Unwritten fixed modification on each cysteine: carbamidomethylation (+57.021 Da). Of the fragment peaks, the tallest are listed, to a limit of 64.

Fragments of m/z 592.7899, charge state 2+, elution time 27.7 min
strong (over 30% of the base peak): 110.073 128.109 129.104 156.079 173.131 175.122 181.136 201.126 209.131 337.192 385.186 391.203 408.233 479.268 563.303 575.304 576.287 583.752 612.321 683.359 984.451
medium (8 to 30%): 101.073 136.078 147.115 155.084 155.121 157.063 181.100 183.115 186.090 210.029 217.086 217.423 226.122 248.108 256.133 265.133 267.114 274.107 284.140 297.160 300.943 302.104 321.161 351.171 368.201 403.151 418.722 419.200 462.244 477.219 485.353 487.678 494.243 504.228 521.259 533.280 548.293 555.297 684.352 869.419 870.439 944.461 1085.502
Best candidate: VTDGEAGGITQH
Certainty: 0.99
Modified residues: none; Chemical formula: C48H77N15O20; Monoisotopic mass: 1183.5469 Da; Protein match: Translation initiation factor IF-2 (infB, A0A1D2K5S3); Position in protein: 302-313; Neutral mass: 1183.565 Da; Cleavage: one end was not made by the enzyme; Stretches of unproven order: G4-E5, G8-I9
Fragment assignments:
173.131: a2
984.451: y10
683.359: y7
612.321: y6
201.126: b2
156.079: y1
385.186: y3
110.073: immonium H
869.419: y9
267.114: y2-NH3
284.140: y2
555.297: y5
101.073: immonium Q
302.104: internal-DGE
183.115: b2-H2O
403.151: internal-TDGE
1085.502: y11
186.090: internal-AGG
274.107: internal-TDG

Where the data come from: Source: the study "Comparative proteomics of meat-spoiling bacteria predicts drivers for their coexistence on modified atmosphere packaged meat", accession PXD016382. Recorded for this sample: material: bacterial cells; medium: meat simulation medium; time: exponential growth phase. Peptides were generated by digestion with trypsin. Acquisition: HCD on Q Exactive HF-X.